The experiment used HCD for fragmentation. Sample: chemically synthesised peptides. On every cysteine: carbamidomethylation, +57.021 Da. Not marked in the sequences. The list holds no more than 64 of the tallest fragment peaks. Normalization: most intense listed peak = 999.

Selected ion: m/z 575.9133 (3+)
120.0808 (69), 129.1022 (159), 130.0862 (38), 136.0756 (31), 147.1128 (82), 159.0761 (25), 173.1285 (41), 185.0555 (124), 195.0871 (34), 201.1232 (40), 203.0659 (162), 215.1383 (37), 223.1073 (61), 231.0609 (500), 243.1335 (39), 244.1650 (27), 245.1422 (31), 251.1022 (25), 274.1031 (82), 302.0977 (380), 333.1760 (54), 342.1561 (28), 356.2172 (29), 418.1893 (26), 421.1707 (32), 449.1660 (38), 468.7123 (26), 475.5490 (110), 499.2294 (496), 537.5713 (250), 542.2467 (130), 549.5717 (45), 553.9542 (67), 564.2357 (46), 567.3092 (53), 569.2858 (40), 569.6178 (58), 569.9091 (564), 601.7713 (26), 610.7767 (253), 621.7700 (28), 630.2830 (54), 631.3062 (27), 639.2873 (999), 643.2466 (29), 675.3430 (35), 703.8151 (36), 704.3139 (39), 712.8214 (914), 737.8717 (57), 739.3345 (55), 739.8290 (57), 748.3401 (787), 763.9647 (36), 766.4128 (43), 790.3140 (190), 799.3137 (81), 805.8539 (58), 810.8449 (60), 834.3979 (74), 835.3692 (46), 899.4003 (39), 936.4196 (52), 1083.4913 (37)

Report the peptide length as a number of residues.
It contains 15 residues.

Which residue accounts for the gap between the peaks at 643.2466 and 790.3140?
Taking the difference yields 147.0674, in agreement with phenylalanine (F), residue mass 147.0684.

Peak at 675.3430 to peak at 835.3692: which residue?
For a gap of 160.0262, the match is cysteine (C) with carbamidomethylation, with residue mass 160.0306.

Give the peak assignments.
y_1 +K at 147.11, y_3 +GE at 333.18, y_4^2+ +R at 245.14, y_6 +GE at 675.34, y_7 +C at 835.37, y_7^2+ at 418.19, y_8 +T at 936.42, y_8^2+ at 468.71, y_9 +F at 1083.49, y_9^2+ at 542.25, y_10^2+ +H at 610.78, y_11^2+ +G at 639.29, y_12^2+ +F at 712.82, y_12^3+ at 475.55, y_13^2+ +A at 748.34, y_13^3+ at 499.23, y_14^2+ +D at 805.85, y_14^3+ at 537.57, b_2 +DD at 231.06, b_3 +A at 302.10, b_4 +F at 449.17, b_6 +GH at 643.25, b_7 +F at 790.31, y_1-H2O at 129.10, y_1-NH3 at 130.09, y_10-H2O^2+ at 601.77, y_11-H2O^2+ at 630.28, y_12-H2O^2+ at 703.82, y_12-NH3^2+ at 704.31, y_13-H2O^2+ at 739.33, y_13-NH3^2+ at 739.83, a_2 at 203.07, a_3 at 274.10, a_4 at 421.17, parent-H2O^3+ at 569.91, int GH at 195.09, int FGH at 342.16, imm. F at 120.08

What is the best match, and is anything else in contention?
DDAFGHFTCGERGEK
Assignment confidence: 99%
Not ruled out: nothing close